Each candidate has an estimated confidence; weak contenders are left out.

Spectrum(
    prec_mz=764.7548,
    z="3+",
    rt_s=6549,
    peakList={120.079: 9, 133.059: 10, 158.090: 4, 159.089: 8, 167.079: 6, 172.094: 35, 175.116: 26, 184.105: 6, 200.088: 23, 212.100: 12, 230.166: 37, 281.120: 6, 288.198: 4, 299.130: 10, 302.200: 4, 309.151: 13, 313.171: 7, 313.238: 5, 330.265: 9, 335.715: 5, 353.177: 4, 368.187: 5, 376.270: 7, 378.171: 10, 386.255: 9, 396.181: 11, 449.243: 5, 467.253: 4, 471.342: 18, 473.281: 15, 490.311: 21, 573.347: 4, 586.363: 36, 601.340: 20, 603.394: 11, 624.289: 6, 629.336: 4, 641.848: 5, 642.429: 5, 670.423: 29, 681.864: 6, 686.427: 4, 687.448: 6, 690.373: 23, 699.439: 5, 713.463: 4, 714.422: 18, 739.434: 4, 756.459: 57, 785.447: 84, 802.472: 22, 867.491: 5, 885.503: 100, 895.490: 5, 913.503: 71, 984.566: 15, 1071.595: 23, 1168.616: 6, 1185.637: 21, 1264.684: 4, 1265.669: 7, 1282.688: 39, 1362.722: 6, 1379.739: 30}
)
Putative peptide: [TMT6plex]-VLK[Succinyl]DQPPNSVEGLLNALR
Conf.: 90%
Mods: a TMT 6/10/11-plex tag on the N-terminus and succinylation on K3; Elemental formula: C98[13C]4H171N26[15N]O32; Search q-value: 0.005; Organism: Mus musculus
Matched peaks: y1-NH3 (158.090); y1 (175.116); internal-PN-CO (184.105); internal-PN (212.100); tag ion (230.166); internal-PNS-H2O (281.120); y2 (288.198); internal-PNS (299.130); internal-PPN (309.151); b3 2+ (335.715); internal-PPNS (396.181); internal-PPNSVE (624.289); y12 2+ (641.848); a3 (642.429); b3 (670.423); y13-NH3 2+ (681.864); y13 2+ (690.373); y6 (699.439); y7-NH3 (739.434); y7 (756.459); b4 (785.447); y8-H2O (867.491); y8 (885.503); b5-H2O (895.490); b5 (913.503); y9 (984.566); y10 (1071.595); y11-NH3 (1168.616); y11 (1185.637); y12-H2O (1264.684); y12-NH3 (1265.669); y12 (1282.688); y13-NH3 (1362.722); y13 (1379.739)

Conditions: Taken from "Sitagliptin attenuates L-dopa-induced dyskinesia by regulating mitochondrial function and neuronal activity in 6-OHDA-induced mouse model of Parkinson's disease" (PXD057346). The sample under study is from Mus musculus. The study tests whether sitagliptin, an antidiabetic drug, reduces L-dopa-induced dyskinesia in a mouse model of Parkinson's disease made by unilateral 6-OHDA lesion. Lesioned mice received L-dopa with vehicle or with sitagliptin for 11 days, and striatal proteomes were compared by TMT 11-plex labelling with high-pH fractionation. Sample conditions: run type: fraction series; material: striatum; mixed conditions: vehicle + L-dopa and sitagliptin + L-dopa; fraction: fraction 01. Proteins were subjected to digestion with trypsin. Instrument: Orbitrap Exploris 240; fragmentation: HCD.